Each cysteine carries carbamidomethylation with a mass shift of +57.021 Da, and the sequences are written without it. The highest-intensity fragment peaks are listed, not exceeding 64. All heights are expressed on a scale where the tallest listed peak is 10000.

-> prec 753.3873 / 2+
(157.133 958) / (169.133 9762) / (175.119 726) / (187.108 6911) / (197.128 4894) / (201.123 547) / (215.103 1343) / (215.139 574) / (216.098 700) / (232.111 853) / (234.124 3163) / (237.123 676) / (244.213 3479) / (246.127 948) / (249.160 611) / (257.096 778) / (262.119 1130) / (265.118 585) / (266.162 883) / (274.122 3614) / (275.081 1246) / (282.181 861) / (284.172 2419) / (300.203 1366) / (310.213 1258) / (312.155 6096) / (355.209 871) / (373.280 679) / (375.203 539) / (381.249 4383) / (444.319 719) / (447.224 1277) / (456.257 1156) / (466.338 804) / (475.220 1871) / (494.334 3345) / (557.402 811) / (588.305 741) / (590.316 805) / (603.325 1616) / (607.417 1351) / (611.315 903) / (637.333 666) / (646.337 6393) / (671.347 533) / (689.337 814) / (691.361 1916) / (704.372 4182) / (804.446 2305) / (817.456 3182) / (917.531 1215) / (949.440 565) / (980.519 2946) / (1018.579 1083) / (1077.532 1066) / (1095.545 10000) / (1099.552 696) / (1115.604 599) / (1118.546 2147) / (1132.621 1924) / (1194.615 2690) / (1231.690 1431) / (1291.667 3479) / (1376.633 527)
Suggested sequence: DVPVDYLTFTAHK
How sure: confident
Next best: nothing close
Modified residues: none; Elemental formula: C70H104N16O21; Calculated mass: 1504.7562 Da; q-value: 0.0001; Precursor neutral mass: 1504.760 Da
What each peak is: 169.133 int VP-CO, 187.108 a(2)+, 197.128 int VP, 215.103 b(2)+, 215.139 int LT, 266.162 y(2)-H2O+, 284.172 y(2)+, 312.155 b(3)+, 355.209 y(3)+, 456.257 y(4)+, 475.220 int PVDY, 588.305 int PVDYL, 603.325 y(5)+, 637.333 y(11)-H2O++, 646.337 y(11)++, 704.372 y(6)+, 817.456 y(7)+, 980.519 y(8)+, 1077.532 y(9)-H2O+, 1095.545 y(9)+, 1194.615 y(10)+, 1291.667 y(11)+

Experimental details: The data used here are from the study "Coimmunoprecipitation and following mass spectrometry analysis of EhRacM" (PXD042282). Sample species: Entamoeba histolytica HM-1:IMSS. Recorded for this sample: strain: HM-1:IMSS; material: trophozoites; genotype: empty vector (pEhEx-HA mock); treatment: DSP crosslinking; medium: BIS medium; extract: anti-HA co-immunoprecipitation eluate. Digestion was done with trypsin. Spectrometer: Orbitrap Fusion Lumos.